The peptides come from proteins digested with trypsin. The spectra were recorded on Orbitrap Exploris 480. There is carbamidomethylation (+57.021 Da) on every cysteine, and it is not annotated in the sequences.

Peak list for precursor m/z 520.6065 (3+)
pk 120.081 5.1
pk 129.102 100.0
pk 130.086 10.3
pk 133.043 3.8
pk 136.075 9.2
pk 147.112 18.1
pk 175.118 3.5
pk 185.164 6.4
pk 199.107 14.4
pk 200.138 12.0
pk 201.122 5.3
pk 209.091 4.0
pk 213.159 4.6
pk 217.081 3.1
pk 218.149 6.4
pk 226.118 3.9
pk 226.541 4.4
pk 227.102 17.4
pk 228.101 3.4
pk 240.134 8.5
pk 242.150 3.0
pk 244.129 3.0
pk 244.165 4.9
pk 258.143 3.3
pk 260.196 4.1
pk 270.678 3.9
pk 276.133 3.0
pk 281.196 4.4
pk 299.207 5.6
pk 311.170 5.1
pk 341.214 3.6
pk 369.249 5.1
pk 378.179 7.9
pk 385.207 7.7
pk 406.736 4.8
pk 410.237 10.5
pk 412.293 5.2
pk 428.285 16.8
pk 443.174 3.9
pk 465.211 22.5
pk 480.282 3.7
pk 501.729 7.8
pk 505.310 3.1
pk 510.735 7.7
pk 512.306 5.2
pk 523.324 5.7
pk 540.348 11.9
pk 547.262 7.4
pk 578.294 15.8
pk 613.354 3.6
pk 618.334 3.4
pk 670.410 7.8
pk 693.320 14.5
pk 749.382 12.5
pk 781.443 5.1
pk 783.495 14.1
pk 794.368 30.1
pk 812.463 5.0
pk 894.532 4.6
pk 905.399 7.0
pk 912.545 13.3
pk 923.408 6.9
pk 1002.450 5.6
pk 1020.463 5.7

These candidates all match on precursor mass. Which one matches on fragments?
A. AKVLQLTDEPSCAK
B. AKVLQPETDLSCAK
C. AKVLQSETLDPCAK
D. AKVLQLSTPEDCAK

B

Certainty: near certain
What each peak is: {"y1": 147.11, "y2": 218.15, "y3": 378.18, "y4": 465.21, "y5": 578.29, "y6": 693.32, "y7": 794.37, "y8": 923.41, "y9": 1020.46, "y9^2": 510.74, "b2": 200.14, "b3": 299.21, "b4": 412.29, "b5": 540.35, "b5^2": 270.68, "y1-H2O": 129.10, "y1-NH3": 130.09, "y2-NH3": 201.12, "y8-H2O": 905.40, "y9-H2O": 1002.45, "y9-H2O^2": 501.73, "b3-H2O": 281.20, "b5-NH3": 523.32, "int PETD": 443.17, "immonium C(cam)": 133.04}
Apparently also in the isolation window: KEILEPALK [z=2] - b2 258.14, y2 260.20, y4 428.29, b5 613.35, y6 670.41, b7 781.44, y7 783.50, b8 894.53